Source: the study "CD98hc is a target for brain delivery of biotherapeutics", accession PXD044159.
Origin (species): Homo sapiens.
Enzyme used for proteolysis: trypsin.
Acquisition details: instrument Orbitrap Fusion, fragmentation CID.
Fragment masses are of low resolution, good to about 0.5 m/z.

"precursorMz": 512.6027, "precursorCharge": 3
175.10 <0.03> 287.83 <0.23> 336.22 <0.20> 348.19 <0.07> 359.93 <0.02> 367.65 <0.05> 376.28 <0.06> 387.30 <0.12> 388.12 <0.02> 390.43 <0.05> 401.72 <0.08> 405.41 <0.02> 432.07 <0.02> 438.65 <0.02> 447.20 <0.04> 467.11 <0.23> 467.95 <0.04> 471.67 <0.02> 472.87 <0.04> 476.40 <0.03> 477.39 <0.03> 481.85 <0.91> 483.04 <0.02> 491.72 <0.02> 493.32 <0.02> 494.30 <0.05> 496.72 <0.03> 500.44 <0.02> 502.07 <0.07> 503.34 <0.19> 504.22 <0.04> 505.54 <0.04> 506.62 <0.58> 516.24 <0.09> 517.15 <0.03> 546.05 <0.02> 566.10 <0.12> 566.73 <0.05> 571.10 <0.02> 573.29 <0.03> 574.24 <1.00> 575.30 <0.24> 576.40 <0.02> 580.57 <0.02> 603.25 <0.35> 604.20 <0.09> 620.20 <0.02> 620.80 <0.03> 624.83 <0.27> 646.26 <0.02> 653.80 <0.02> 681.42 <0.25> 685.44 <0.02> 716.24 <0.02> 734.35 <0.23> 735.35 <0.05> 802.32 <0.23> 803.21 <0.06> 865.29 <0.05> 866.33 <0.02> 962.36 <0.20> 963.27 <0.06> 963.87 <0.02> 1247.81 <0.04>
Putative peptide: [+229.1629]-C[+57.0215]LAPMMSEVIR
Est. probability: 99%
Precursor error: -0.6 ppm; Matched intensity: 81%; Bonds covered: 9 of 10; Organism: Homo sapiens; Neutral mass: 1534.786 Da; Order taken from the database: C1-L2
Peak identities: 574.24 b3, 481.85 y8(2+), 506.62 precursor-H2O(3+), 603.25 y5, 624.83 b9(2+), 681.42 b10(2+), 734.35 y6, 802.32 b5, 467.11 b6(2+), 287.83 b3(2+), 336.22 b4(2+), 962.36 y8, 503.34 b2, 387.30 y3, 566.10 b8-H2O(2+), 604.20 y5 13C, 516.24 y4, 401.72 b5(2+), 803.21 b5 13C, 963.27 y8 13C, 367.65 y6(2+), 865.29 y7, 735.35 y6 13C, 504.22 b2 13C, 175.10 y1, 388.12 y3 13C, 866.33 y7 13C